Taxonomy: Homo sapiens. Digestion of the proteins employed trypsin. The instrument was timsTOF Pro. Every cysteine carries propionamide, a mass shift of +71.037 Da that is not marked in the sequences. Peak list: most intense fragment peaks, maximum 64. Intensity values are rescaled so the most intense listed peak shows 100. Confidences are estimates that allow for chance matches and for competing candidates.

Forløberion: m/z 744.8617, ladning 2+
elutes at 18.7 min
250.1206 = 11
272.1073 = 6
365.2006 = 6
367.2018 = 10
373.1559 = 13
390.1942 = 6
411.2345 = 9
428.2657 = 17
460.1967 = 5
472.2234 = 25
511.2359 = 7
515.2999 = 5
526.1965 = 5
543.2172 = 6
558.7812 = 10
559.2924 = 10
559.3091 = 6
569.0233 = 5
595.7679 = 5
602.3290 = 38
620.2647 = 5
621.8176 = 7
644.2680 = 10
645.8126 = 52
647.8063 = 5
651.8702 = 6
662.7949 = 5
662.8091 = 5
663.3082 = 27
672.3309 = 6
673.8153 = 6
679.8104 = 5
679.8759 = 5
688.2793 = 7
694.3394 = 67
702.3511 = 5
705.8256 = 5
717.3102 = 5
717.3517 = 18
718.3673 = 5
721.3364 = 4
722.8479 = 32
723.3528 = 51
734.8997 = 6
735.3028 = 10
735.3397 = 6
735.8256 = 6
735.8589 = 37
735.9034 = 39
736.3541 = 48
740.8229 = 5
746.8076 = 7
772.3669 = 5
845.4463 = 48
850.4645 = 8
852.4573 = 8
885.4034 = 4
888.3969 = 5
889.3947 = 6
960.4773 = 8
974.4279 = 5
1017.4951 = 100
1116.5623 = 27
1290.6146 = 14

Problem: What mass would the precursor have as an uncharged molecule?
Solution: (m/z − 1.00728) × 2 = 1487.709 Da.

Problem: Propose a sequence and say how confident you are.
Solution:
1) TPCVGDKDSSPGVR - 99%

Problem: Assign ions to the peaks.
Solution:
272.11 PC internal
373.16 b3
411.23 y4-NH3
428.27 y4
472.22 b4
511.24 b5-H2O
515.30 y5
558.78 y11^2+
602.33 y6
644.27 b6
645.81 y12^2+
694.34 y13^2+
717.35 y7
735.86 parent-H2O^2+
736.35 parent-NH3^2+
772.37 b7
845.45 y8
960.48 y9
974.43 b9
1017.50 y10
1116.56 y11
1290.61 y12

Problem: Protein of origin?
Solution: Aggrecan core protein (ACAN, P16112), residues 543 to 556.